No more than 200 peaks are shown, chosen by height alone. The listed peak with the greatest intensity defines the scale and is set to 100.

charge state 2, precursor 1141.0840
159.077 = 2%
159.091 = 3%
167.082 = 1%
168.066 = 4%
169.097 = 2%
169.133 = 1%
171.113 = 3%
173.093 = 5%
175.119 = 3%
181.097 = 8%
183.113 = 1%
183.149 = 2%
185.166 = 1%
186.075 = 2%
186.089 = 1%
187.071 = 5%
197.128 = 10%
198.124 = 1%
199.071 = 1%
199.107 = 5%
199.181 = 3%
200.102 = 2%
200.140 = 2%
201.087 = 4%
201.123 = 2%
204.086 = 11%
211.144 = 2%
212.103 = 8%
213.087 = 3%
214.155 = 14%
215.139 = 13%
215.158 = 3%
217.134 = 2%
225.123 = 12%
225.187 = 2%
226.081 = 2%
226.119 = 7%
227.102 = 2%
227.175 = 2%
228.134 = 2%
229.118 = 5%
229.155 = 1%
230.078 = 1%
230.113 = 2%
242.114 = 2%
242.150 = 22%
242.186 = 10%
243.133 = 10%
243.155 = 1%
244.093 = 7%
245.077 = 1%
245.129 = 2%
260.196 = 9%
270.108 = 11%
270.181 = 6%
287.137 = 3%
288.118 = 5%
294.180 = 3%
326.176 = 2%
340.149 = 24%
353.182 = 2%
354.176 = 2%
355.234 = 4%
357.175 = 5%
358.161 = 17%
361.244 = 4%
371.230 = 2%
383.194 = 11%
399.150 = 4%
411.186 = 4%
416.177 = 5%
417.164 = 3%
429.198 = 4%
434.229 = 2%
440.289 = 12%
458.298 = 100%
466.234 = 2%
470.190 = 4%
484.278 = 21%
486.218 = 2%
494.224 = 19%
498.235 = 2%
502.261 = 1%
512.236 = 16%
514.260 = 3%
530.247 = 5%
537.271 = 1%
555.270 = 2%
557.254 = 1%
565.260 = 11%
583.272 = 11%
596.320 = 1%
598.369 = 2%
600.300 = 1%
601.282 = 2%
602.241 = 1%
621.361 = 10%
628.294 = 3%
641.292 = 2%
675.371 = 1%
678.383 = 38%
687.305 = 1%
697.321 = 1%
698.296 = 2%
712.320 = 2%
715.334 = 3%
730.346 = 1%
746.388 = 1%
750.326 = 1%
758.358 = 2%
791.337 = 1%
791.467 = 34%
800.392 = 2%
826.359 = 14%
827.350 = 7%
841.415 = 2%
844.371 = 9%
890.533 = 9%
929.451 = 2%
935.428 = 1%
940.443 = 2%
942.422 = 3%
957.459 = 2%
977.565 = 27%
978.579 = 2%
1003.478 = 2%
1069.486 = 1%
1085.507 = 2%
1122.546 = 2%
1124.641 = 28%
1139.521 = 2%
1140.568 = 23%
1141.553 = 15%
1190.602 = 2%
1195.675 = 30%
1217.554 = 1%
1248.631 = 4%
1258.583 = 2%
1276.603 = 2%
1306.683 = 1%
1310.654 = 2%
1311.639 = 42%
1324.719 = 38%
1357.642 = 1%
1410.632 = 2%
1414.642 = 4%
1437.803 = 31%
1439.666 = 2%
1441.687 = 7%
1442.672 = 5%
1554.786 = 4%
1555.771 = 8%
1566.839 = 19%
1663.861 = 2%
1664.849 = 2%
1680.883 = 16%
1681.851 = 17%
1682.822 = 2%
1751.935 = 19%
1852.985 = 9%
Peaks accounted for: 159.077 = internal DA-CO, 171.113 = internal LG, 173.093 = internal AT, 181.097 = internal PT-H2O, 186.089 = internal AN, 187.071 = internal DA, 199.107 = internal PT, 201.087 = internal EA, 201.123 = internal LD-CO, 215.139 = a2, 225.123 = b2-H2O, 226.081 = internal NE-H2O, 229.118 = internal LD, 242.186 = y2-H2O, 243.133 = b2, 244.093 = internal NE, 260.196 = y2, 270.108 = internal DAT-H2O, 270.181 = internal VLG, 287.137 = internal TAN, 288.118 = internal DAT, 340.149 = b3-H2O, 357.175 = internal NEL, 358.161 = b3, 361.244 = y3, 411.186 = b4-H2O, 416.177 = internal TANE, 429.198 = b4, 440.289 = y4-H2O, 458.298 = y4, 486.218 = internal NELE, 512.236 = b5-H2O, 530.247 = b5, 583.272 = b6-H2O, 601.282 = b6, 621.361 = y5, 678.383 = y6, 697.321 = b7-H2O, 698.296 = b7-NH3, 715.334 = b7, 791.467 = y7, 826.359 = b8-H2O, 827.350 = b8-NH3, 844.371 = b8, 890.533 = y8, 957.459 = b9, 977.565 = y9, 1124.641 = y10, 1195.675 = y11, 1324.719 = y12, 1437.803 = y13, 1566.839 = y14, 1663.861 = y15-NH3, 1680.883 = y15, 1751.935 = y16, 1852.985 = y17
Top hit: ELDATANELEAFSVLGYPTLK
P(correct): 0.99
PTMs: none | Chemical formula: C103H161N23O35 | Calculated mass: 2280.1525 Da | Error: +0.4 ppm | Cleavages seen: 18 of 20 | Precursor neutral mass: 2280.153 Da | Residues whose order the peaks leave open: E1-L2, L20-K21

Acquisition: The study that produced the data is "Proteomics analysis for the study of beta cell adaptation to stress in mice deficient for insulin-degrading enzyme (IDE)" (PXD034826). Sample origin: Mus musculus. Sample conditions: strain: NOD; material: pancreatic islets. Protease for the digest: trypsin. Instrument | timsTOF. Fragment peaks have been charge-reduced to 1+ wherever their charge could be determined.